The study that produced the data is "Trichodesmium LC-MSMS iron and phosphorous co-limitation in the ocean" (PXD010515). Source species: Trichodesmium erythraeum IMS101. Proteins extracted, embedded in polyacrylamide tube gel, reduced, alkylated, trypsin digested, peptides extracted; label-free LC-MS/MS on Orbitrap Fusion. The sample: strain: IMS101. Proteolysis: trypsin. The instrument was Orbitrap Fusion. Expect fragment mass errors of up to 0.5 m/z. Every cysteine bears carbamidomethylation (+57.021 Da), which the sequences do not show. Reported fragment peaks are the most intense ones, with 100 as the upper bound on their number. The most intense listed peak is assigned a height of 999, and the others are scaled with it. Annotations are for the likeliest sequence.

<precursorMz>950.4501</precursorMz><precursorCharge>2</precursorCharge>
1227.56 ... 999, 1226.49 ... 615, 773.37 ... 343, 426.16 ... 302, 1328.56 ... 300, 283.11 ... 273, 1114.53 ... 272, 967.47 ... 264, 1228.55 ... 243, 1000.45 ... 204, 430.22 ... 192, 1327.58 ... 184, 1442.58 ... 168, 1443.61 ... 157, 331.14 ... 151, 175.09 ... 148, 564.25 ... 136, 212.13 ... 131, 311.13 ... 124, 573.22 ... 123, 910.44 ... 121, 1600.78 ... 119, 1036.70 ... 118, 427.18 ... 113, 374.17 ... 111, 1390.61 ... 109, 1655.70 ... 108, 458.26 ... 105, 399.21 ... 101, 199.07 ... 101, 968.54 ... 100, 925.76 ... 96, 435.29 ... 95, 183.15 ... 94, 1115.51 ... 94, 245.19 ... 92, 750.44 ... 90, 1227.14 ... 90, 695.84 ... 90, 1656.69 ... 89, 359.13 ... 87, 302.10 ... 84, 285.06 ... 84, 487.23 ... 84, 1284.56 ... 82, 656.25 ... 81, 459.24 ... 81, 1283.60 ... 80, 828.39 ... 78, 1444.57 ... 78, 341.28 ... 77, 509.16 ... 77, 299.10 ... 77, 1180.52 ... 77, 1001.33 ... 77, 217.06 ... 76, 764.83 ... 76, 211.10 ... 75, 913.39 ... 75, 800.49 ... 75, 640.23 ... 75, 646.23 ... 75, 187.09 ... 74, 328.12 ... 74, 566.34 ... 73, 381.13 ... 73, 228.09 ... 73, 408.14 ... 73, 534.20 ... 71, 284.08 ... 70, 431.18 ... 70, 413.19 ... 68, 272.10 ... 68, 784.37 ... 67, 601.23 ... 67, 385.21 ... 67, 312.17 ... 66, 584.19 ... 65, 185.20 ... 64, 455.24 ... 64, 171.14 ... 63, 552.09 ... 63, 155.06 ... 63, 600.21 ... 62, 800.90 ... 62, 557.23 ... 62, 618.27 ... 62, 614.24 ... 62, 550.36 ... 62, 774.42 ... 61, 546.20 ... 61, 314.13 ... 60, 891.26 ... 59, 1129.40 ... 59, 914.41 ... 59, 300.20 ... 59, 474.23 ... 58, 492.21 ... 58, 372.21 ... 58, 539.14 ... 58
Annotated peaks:
175.09: y1
217.06: a2
228.09: b2-NH3
245.19: b2
285.06: b3-NH3
302.10: b3
331.14: a4
359.13: b4
430.22: a5
435.29: y3
458.26: b5
546.20: y4-H2O
564.25: y4
573.22: b6
646.23: a7
656.25: b7-H2O
750.44: y5
828.39: y14^2
913.39: y6
1000.45: y7
1001.33: y7 isotope
1129.40: y8
1226.49: y9
1327.58: y10
1442.58: y11
1443.61: y11 isotope
1655.70: y14
1656.69: y14 isotope
Putative peptide: FPGGVDTPESYWEFLR [99%]
Modifications: none; Calculated monoisotopic mass: 1898.8839 Da; Error: +0.9 ppm; Species: Trichodesmium erythraeum